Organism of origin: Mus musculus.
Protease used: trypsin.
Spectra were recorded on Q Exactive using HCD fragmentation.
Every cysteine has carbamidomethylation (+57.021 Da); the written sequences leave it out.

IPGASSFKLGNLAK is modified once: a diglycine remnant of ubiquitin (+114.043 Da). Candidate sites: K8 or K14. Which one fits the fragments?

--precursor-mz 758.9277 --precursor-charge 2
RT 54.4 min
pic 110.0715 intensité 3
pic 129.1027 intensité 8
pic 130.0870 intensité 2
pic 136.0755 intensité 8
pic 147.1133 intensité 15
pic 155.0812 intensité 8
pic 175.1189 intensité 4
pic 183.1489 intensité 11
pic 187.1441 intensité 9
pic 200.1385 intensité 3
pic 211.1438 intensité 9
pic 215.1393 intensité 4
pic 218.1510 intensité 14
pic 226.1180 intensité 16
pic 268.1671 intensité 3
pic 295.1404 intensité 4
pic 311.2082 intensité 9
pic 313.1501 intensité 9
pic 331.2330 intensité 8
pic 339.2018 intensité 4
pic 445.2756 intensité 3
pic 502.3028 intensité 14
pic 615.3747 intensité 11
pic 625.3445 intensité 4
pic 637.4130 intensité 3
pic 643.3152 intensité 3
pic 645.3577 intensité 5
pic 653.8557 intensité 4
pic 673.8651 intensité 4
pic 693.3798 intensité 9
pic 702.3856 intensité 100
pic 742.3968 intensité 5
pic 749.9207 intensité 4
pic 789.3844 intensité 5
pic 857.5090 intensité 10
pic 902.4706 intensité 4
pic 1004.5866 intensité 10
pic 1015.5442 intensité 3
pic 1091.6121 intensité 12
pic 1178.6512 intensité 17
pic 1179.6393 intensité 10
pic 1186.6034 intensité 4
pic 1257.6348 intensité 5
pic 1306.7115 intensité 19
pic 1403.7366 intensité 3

y1 at 147.1133, y2 at 218.1510 and y5 at 502.3028 can be matched with the modification on K8, but not with it on K14. The location is K8: IPGASSFK(gg)LGNLAK.

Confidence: very high
Annotated peaks: y1-H2O at 129.10; y1-NH3 at 130.09; y1 at 147.11; internal-PG at 155.08; a2 at 183.15; y2-H2O at 200.14; b2 at 211.14; y2 at 218.15; internal-PGA at 226.12; b3 at 268.17; a4 at 311.21; internal-PGAS at 313.15; y3 at 331.23; b4 at 339.20; y4 at 445.28; y5 at 502.30; y6 at 615.37; y11^2 at 625.34; y12-NH3^2 at 645.36; y12^2 at 653.86; y13-H2O^2 at 693.38; y13^2 at 702.39; prec-H2O^2 at 749.92; y7 at 857.51; b8 at 902.47; y8 at 1004.59; b9 at 1015.54; y9 at 1091.61; y10 at 1178.65; b11 at 1186.60; y12 at 1306.71; y13 at 1403.74